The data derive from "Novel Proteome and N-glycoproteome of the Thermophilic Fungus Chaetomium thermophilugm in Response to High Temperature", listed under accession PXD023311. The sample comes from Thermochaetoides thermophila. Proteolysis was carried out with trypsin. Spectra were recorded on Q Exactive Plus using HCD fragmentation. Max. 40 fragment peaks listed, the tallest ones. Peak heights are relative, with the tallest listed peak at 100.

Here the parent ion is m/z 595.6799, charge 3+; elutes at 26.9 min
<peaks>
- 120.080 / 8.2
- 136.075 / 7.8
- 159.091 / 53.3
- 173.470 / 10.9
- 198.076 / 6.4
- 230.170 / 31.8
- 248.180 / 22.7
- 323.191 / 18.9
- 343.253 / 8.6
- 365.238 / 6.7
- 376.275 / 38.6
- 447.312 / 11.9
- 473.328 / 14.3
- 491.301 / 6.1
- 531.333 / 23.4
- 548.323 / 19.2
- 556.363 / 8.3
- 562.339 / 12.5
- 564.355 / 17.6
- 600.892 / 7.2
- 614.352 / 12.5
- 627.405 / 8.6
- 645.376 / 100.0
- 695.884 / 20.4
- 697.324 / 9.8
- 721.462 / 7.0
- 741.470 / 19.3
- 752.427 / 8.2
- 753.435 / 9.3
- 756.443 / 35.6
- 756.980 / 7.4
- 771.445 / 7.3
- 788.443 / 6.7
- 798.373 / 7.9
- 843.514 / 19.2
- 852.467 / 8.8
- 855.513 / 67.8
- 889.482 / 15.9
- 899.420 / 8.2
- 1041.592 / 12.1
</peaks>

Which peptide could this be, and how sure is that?
(+229.16)-VTTPINWVPGDK(+229.16) [firm, 99%]

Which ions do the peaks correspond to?
mz,ion
159.091,imm. W
230.170,cleaved tag
323.191,y4 2+
376.275,y1
491.301,y2
531.333,b3
548.323,y3
645.376,y4
741.470,b5
855.513,b6
1041.592,b7

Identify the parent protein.
Putative mitochondrial peroxiredoxin prx1 protein (CTHT_0047710, G0SAT5, Chaetomium thermophilum), residues 179 to 190.

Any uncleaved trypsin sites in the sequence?
None present.

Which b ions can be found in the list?
b3, b5, b6 and b7.